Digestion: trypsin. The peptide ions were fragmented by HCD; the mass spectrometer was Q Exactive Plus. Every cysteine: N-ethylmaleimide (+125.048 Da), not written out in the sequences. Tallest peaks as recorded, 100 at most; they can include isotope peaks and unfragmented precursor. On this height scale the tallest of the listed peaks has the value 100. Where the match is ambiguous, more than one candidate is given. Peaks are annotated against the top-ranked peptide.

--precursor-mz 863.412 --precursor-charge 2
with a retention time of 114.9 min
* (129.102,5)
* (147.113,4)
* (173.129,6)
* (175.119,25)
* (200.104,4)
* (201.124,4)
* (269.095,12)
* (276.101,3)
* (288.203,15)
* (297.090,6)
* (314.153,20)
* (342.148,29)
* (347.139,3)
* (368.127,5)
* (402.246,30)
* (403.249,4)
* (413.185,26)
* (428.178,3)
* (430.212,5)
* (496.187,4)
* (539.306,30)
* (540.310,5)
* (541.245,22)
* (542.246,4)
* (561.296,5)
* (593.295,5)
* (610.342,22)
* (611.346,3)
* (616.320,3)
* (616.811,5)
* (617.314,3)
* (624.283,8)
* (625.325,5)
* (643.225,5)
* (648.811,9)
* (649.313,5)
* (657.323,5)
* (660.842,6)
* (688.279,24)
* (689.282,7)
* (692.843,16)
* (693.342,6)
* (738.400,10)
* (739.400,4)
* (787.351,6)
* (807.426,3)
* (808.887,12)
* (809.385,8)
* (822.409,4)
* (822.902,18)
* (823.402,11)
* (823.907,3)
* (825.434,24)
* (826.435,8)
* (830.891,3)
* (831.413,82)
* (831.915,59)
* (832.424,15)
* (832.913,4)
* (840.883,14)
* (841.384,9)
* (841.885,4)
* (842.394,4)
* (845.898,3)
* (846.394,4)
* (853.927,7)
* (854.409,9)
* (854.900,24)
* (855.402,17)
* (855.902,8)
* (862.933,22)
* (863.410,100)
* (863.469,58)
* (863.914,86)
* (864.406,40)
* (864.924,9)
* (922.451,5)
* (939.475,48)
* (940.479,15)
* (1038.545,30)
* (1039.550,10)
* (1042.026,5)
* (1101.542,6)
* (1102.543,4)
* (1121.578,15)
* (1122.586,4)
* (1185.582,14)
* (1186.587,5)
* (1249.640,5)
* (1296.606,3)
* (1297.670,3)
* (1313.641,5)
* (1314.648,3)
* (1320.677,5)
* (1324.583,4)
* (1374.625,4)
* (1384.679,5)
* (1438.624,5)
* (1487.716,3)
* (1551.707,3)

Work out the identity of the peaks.
- 175.119: y1
- 200.104: int AQ
- 276.101: int QM[Oxidation]
- 288.203: y2
- 314.153: a2
- 342.148: b2
- 347.139: int AQM[Oxidation]
- 402.246: y3
- 403.249: y3 M+1
- 413.185: b3
- 539.306: y4
- 540.310: y4 M+1
- 541.245: b4
- 542.246: b4 M+1
- 561.296: y10-CH4SO^2
- 593.295: y10^2
- 610.342: y5
- 611.346: y5 M+1
- 624.283: b5-CH4SO
- 625.325: y11-CH4SO^2
- 648.811: y11-NH3^2
- 649.313: y11-NH3^2 M+1
- 657.323: y11^2
- 660.842: y12-CH4SO^2
- 688.279: b5
- 689.282: b5 M+1
- 692.843: y12^2
- 693.342: y12^2 M+1
- 738.400: y6
- 739.400: y6 M+1
- 787.351: b6
- 807.426: y7-H2O
- 825.434: y7
- 826.435: y7 M+1
- 831.413: parent-CH4SO^2
- 831.915: parent-CH4SO^2 M+1
- 832.424: parent-CH4SO^2 M+2
- 854.409: parent-H2O^2
- 854.900: parent-NH3^2
- 855.402: parent-NH3^2 M+1
- 855.902: parent-NH3^2 M+2
- 863.410: parent^2
- 863.914: parent^2 M+1
- 922.451: y8-NH3
- 939.475: y8
- 940.479: y8 M+1
- 1038.545: y9
- 1039.550: y9 M+1
- 1121.578: y10-CH4SO
- 1122.586: y10-CH4SO M+1
- 1185.582: y10
- 1186.587: y10 M+1
- 1249.640: y11-CH4SO
- 1296.606: y11-NH3
- 1313.641: y11
- 1314.648: y11 M+1
- 1320.677: y12-CH4SO
- 1324.583: b11
- 1374.625: b12-CH4SO
- 1384.679: y12
- 1438.624: b12
- 1487.716: b13-CH4SO
- 1551.707: b13

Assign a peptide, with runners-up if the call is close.
* CIAQM[Oxidation]VNSQAHNIR	99%

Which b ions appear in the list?
b2, b3, b4, b5, b6, b11, b12 and b13.

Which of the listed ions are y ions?
y1, y2, y3, y4, y5, y6, y7, y8, y9, y10, y11 and y12.

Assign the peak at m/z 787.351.
m/z 787.351 is b6: the first 6 residues (CIAQMV), charge 1+.